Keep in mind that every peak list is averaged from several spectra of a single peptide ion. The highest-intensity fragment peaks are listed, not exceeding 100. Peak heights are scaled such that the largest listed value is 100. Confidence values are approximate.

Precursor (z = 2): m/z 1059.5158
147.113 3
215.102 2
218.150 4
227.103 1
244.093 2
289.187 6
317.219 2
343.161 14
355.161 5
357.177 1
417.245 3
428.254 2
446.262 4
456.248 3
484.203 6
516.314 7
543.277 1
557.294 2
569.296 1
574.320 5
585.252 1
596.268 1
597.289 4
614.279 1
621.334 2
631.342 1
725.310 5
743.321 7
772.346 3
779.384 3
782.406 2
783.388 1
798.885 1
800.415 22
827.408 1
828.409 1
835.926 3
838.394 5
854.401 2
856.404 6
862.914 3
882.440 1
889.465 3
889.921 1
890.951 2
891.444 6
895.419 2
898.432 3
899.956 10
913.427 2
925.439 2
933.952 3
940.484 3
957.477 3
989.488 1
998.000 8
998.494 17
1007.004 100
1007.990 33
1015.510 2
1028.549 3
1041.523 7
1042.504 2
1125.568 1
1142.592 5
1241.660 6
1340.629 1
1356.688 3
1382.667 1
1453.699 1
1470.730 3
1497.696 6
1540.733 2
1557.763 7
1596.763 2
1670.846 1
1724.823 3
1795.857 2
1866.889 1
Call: VDQLSNDVNAMRS(+57.02)DVQAAK - highly likely
Theoretical neutral mass: 2117.0171 Da | Explained intensity: 12%
Fragment annotation:
147.113 → y1
215.102 → b2
218.150 → y2
289.187 → y3
343.161 → b3
417.245 → y4
428.254 → a4
456.248 → b4
516.314 → y5
543.277 → b5
631.342 → y6
772.346 → b7

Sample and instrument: The specimen is from Escherichia coli. How were the ions fragmented? By HCD.